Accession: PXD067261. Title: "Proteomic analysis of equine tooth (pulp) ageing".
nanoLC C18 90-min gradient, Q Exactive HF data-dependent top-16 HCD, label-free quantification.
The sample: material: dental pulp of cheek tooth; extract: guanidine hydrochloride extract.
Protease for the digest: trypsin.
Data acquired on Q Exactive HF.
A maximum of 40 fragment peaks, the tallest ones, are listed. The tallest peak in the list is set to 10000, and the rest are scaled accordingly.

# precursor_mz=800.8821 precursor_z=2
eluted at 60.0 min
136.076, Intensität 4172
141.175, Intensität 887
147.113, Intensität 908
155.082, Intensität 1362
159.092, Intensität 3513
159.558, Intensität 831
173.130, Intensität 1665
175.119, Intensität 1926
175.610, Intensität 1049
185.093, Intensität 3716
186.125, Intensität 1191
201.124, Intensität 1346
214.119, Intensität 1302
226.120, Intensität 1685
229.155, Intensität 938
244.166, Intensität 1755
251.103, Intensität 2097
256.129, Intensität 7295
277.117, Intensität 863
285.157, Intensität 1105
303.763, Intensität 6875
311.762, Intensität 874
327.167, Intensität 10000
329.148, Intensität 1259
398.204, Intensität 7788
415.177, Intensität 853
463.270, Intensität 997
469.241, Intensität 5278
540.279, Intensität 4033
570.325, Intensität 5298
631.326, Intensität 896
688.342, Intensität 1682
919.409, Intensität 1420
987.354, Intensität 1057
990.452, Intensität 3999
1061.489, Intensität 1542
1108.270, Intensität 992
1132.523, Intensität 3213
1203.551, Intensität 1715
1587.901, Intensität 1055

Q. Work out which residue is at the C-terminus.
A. Residue: arginine (R).

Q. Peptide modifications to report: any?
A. Yes, it bears acetylation on the N-terminus and carbamidomethylation on C10.

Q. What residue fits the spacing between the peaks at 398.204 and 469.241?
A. A gap of 71.037 fits alanine (A), residue mass 71.037.

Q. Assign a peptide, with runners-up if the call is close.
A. [Acetyl]-AAAAAAAAAC[Carbamidomethyl]AGPEMVR, probability 0.99

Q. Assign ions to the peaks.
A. y1 = 175.119, y5 = 631.326, y6 = 688.342, y8 = 919.409, y9 = 990.452, y10 = 1061.489, y11 = 1132.523, b2 = 185.093, b3 = 256.129, b4 = 327.167, b5 = 398.204, b6 = 469.241, b7 = 540.279, int GP = 155.082, int AAA = 214.119, int AGP = 226.120, int AAAA = 285.157